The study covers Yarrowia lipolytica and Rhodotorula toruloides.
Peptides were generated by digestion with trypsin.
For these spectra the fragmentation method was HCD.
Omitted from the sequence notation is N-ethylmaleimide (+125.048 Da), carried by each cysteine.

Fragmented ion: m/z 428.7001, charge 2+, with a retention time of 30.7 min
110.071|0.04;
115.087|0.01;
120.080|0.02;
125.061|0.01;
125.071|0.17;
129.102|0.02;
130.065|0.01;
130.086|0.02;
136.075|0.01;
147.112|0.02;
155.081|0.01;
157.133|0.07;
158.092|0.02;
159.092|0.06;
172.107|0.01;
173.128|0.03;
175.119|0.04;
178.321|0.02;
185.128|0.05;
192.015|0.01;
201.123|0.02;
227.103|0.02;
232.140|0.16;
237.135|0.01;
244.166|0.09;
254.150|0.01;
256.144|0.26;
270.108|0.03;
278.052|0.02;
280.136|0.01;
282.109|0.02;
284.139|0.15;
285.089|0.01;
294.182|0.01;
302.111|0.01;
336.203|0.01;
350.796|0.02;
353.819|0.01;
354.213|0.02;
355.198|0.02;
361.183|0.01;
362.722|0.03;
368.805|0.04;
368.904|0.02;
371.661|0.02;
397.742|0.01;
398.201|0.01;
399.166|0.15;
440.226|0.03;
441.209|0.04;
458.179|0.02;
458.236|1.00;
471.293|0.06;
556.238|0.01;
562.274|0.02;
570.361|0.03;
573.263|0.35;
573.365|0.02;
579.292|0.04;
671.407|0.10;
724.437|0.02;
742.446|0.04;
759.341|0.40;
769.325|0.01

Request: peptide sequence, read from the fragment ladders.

At charge 2+, a precursor m/z of 428.7001 gives a neutral mass of 855.386 Da.

Beginning at water plus a proton (19.018), read the y ions from the C-terminus:
y1 175.119: +156.101 = R
y2 232.140: +57.021 = G
y3 361.183: +129.043 = E
y4 458.236: +97.053 = P
y5 573.263: +115.027 = D
y6 759.341: +186.078 = W
What remains between the final y ion and the whole peptide (MH+)? 97.05 = P

The b ions, taken from the N-terminus, build up from a proton (1.007):
b2 284.139: +283.132 = a gap that may be P + W (this step gives no order)
b3 399.166: +115.027 = D

Peptide matched to the spectrum: PWDPEGR, computed mass 855.388 Da.

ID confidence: confident, 99%
Ion assignments:
ion	m/z
y1-NH3	158.092
Imm-W	159.092
y1	175.119
internal-PE	227.103
y2	232.140
a2	256.144
b2	284.139
internal-WD	302.111
y3	361.183
y6-NH3²⁺	371.661
b3	399.166
y4-H2O	440.226
y4-NH3	441.209
y4	458.236
y5-NH3	556.238
y5	573.263
y6	759.341